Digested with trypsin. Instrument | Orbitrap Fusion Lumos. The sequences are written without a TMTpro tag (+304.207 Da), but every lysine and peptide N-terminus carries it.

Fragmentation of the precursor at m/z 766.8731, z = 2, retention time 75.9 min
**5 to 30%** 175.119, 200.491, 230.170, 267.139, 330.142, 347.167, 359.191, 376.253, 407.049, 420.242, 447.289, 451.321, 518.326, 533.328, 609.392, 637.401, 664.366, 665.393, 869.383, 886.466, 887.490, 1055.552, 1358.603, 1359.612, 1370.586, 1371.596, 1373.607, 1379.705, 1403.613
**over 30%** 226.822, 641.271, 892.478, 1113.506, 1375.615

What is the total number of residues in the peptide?
The peptide is 10 residues long.

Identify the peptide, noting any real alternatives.
DLMLDYMGDR (high, 99%)

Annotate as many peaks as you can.
* 175.119 = y1
* 330.142 = y3-NH3
* 347.167 = y3
* 420.242 = b1
* 533.328 = b2
* 641.271 = y5
* 664.366 = b3
* 869.383 = y7
* 892.478 = b5
* 1113.506 = y9

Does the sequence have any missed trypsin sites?
Zero missed sites.

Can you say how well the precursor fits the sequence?
Theoretical m/z 766.8740; mass error -1.2 ppm.